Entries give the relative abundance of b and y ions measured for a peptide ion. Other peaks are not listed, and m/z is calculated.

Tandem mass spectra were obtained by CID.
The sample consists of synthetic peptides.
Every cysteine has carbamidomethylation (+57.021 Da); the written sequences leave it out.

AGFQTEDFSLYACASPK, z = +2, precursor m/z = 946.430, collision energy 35
276.134|2 (b3)
331.198|21 (y3)
402.235|4 (y4)
404.193|9 (b4)
455.229|4 (y8++)
505.241|7 (b5)
562.265|39 (y5)
633.302|89 (y6)
634.283|30 (b6)
744.837|4 (y13++)
749.310|23 (b7)
796.366|100 (y7)
882.401|25 (y15++)
896.378|32 (b8)
909.450|44 (y8)
910.912|21 (y16++)
983.411|14 (b9)
996.482|68 (y9)
1096.495|19 (b10)
1143.550|44 (y10)
1258.577|60 (y11)
1259.558|51 (b11)
1330.595|16 (b12)
1387.620|32 (y12)
1488.667|32 (y13)
1490.626|7 (b13)
1561.663|21 (b14)
1616.726|4 (y14)
1648.695|44 (b15)

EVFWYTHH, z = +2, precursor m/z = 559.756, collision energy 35
229.118|19 (b2)
293.136|8 (y2)
372.167|7 (y5++)
376.187|11 (b3)
394.183|23 (y3)
445.701|100 (y6++)
482.222|4 (b7++)
495.235|18 (y7++)
725.329|5 (b5)
743.326|46 (y5)
826.377|2 (b6)
890.394|42 (y6)
963.436|5 (b7)
989.463|1 (y7)

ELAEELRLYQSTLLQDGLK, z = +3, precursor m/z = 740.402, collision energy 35
243.134|2 (b2)
314.171|1 (b3)
317.218|4 (y3)
393.740|3 (y7++)
432.245|8 (y4)
443.214|1 (b4)
444.263|2 (y8++)
477.766|1 (b8++)
487.779|3 (y9++)
551.809|6 (y10++)
559.298|6 (b9++)
560.304|36 (y5)
572.256|1 (b5)
623.327|24 (b10++)
633.340|5 (y11++)
666.843|9 (b11++)
673.388|100 (y6)
685.340|5 (b6)
717.367|7 (b12++)
767.933|9 (y13++)
773.909|16 (b13++)
786.472|42 (y7)
824.475|12 (y14++)
830.451|16 (b14++)
841.441|2 (b7)
887.520|12 (y8)
888.996|10 (y15++)
894.481|5 (b15++)
951.994|2 (b16++)
953.518|14 (y16++)
954.525|12 (b8)
974.552|24 (y9)
980.505|6 (b17++)
989.036|36 (y17++)
1037.047|10 (b18++)
1102.610|10 (y10)
1117.589|5 (b9)
1245.647|2 (b10)

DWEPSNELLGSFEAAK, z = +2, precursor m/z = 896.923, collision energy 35
289.187|3 (y3)
302.114|9 (b2)
418.230|3 (y4)
431.156|15 (b3)
532.785|4 (y10++)
565.298|8 (y5)
633.322|1 (y12++)
652.330|8 (y6)
681.849|65 (y13++)
709.352|44 (y7)
729.284|5 (b6)
746.370|23 (y14++)
822.436|19 (y8)
839.410|7 (y15++)
858.326|9 (b7)
935.520|16 (y9)
971.411|7 (b8)
1064.562|11 (y10)
1084.495|18 (b9)
1141.516|4 (b10)
1178.605|4 (y11)
1228.548|5 (b11)
1265.637|3 (y12)
1362.690|100 (y13)
1375.616|2 (b12)
1491.733|5 (y14)
1504.659|5 (b13)
1575.696|2 (b14)
1646.733|4 (b15)

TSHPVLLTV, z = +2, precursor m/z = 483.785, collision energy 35
219.134|42 (y2)
326.146|3 (b3)
332.218|11 (y3)
374.721|2 (b7++)
425.245|100 (b8++)
445.302|4 (y4)
522.267|7 (b5)
635.351|22 (b6)
641.423|3 (y6)
748.435|80 (b7)
849.483|48 (b8)

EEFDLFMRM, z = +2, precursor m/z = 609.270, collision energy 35
259.092|4 (b2)
306.159|36 (y2)
406.161|4 (b3)
437.200|60 (y3)
480.228|11 (y7++)
521.188|5 (b4)
534.745|38 (b8++)
584.268|100 (y4)
634.272|8 (b5)
697.352|22 (y5)
781.340|8 (b6)
812.379|19 (y6)
912.381|6 (b7)
959.448|14 (y7)
1068.482|11 (b8)

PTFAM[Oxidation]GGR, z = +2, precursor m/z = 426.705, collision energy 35
175.119|8 (y1)
199.108|30 (b2)
232.140|2 (y2)
254.121|1 (y5++)
289.162|13 (y3)
327.655|20 (y6++)
346.176|7 (b3)
378.179|6 (y7++)
417.213|71 (b4)
436.197|13 (y4)
507.234|33 (y5)
564.249|3 (b5)
654.303|100 (y6)
678.292|2 (b7)
755.350|24 (y7)

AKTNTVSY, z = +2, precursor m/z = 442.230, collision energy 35
182.081|56 (y1)
200.139|13 (b2)
269.113|100 (y2)
301.187|3 (b3)
351.693|15 (b7++)
368.182|11 (y3)
406.711|2 (y7++)
415.230|15 (b4)
469.229|6 (y4)
516.278|11 (b5)
583.272|2 (y5)
615.346|98 (b6)
684.320|29 (y6)
702.378|65 (b7)

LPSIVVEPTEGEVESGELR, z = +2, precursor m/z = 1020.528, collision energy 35
298.176|2 (b3)
411.260|2 (b4)
474.267|1 (y4)
510.329|9 (b5)
561.299|4 (y5)
609.397|7 (b6)
651.812|2 (y12++)
690.342|4 (y6)
738.440|18 (b7)
789.410|4 (y7)
871.944|1 (y16++)
918.453|2 (y8)
963.986|5 (y18++)
975.474|10 (y9)
1065.583|3 (b10)
1104.517|3 (y10)
1205.564|3 (y11)
1251.647|2 (b12)
1302.617|100 (y12)
1350.715|2 (b13)
1431.660|46 (y13)
1479.758|1 (b14)
1530.728|36 (y14)
1629.797|12 (y15)
1742.881|1 (y16)
1829.913|1 (y17)

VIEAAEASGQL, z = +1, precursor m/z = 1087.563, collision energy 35
475.251|2 (y5)
484.277|4 (b5)
604.294|5 (y6)
613.319|15 (b6)
675.331|3 (y7)
684.356|34 (b7)
746.368|3 (y8)
771.388|27 (b8)
828.410|16 (b9)
875.411|6 (y9)
956.468|100 (b10)

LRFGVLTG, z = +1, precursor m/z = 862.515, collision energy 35
270.192|62 (b2)
290.171|4 (y3)
389.239|58 (y4)
417.261|62 (b3)
446.261|7 (y5)
474.282|22 (b4)
573.351|53 (b5)
593.329|22 (y6)
686.435|71 (b6)
749.430|42 (y7)
787.482|100 (b7)

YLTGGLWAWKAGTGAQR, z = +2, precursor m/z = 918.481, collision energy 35
303.178|1 (y2)
374.215|3 (y3)
378.202|1 (b3)
431.236|9 (y4)
487.762|2 (y9++)
492.245|4 (b5)
523.281|4 (y10++)
532.284|11 (y5)
588.814|4 (b10++)
589.305|55 (y6)
605.329|7 (b6)
616.320|11 (y11++)
624.332|1 (b11++)
652.843|1 (b12++)
660.342|100 (y7)
672.862|7 (y12++)
701.373|11 (y13++)
703.367|2 (b13++)
729.884|33 (y14++)
767.396|2 (b15++)
780.408|94 (y15++)
788.437|72 (y8)
791.409|14 (b7)
831.425|2 (b16++)
836.950|14 (y16++)
862.446|22 (b8)
974.517|92 (y9)
1045.554|84 (y10)
1048.525|18 (b9)
1176.620|9 (b10)
1231.633|79 (y11)
1247.657|23 (b11)
1304.679|6 (b12)
1344.717|7 (y12)
1401.739|6 (y13)
1405.726|6 (b13)
1458.760|10 (y14)
1462.748|2 (b14)
1533.785|1 (b15)
1559.808|10 (y15)
1661.844|6 (b16)

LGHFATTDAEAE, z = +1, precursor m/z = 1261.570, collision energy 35
455.240|2 (b4)
526.277|8 (b5)
627.325|8 (b6)
728.373|7 (b7)
736.300|3 (y7)
807.337|6 (y8)
843.400|27 (b8)
914.437|34 (b9)
954.405|5 (y9)
1043.479|97 (b10)
1091.464|37 (y10)
1114.516|100 (b11)
1148.485|2 (y11)

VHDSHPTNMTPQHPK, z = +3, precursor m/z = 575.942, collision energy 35
220.100|7 (b4++)
237.135|25 (b2)
244.166|15 (y2)
303.672|4 (y5++)
352.162|6 (b3)
354.195|1 (y6++)
381.224|4 (y3)
387.680|8 (b7++)
439.194|3 (b4)
444.702|13 (b8++)
476.737|4 (y8++)
509.283|2 (y4)
510.222|20 (b9++)
527.261|7 (y9++)
560.746|15 (b10++)
576.253|2 (b5)
606.336|57 (y5)
609.272|1 (b11++)
644.317|2 (y11++)
673.305|2 (b6)
687.833|12 (y12++)
707.383|20 (y6)
741.831|28 (b13++)
745.346|100 (y13++)
774.353|3 (b7)
790.357|1 (b14++)
813.876|2 (y14++)
838.424|9 (y7)
888.396|2 (b8)
952.467|15 (y8)
1053.515|2 (y9)
1120.484|3 (b10)
1150.567|3 (y10)